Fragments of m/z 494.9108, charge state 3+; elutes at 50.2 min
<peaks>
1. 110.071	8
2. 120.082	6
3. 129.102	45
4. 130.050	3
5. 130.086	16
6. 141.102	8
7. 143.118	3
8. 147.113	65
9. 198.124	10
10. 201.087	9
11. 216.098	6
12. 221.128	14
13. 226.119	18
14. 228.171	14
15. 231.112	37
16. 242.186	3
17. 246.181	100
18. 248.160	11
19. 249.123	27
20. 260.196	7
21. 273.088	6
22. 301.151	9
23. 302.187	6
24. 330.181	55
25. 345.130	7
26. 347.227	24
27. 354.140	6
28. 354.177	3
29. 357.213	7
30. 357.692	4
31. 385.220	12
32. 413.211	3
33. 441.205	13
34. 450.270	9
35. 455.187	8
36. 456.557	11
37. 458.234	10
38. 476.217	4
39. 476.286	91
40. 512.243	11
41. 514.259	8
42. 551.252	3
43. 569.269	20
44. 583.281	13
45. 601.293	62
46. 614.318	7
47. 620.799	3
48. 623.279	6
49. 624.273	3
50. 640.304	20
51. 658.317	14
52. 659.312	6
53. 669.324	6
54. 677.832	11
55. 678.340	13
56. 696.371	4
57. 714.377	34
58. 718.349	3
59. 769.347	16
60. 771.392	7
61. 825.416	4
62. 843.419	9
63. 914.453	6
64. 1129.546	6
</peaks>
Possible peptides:
#1 [Carbamidomethyl]-APQSQAEISEHTK [strong]
Modifications: carbamidomethylation on the N-terminus
Calculated mass: 1481.7110 Da
Explained intensity: 53%
Cleavages seen: 12 of 12
Measured neutral mass: 1481.711 Da
Peak labels: y1 (147.113), y2 (248.160), y3 (385.220), y4 (514.259), y5 (601.293), y5^2 (301.151), y6 (714.377), y6^2 (357.692), y7 (843.419), y8 (914.453), y10 (1129.546), y12^2 (677.832), b2 (226.119), b3 (354.177), b4 (441.205), b5 (569.269), b6 (640.304), b7 (769.347), y1-H2O (129.102), y1-NH3 (130.086), y4-NH3^2 (249.123), y5-H2O (583.281), y6-H2O (696.371), y7-H2O (825.416), y7-H2O^2 (413.211), y11-NH3^2 (620.799), y12-NH3^2 (669.324), b5-H2O (551.252), b6-NH3 (623.279), a2 (198.124), int(AE) (201.087), int(QS) (216.098), int(SEH) (354.140), int(SEHT) (455.187), int(PQSQA) (512.243), imm H (110.071), y12^2 13C (678.340)

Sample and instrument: Conditions of this sample: organism: Synechococcus; treatment: cyanophage infection. Digestion protease: trypsin. Run on Q Exactive, fragmented with HCD.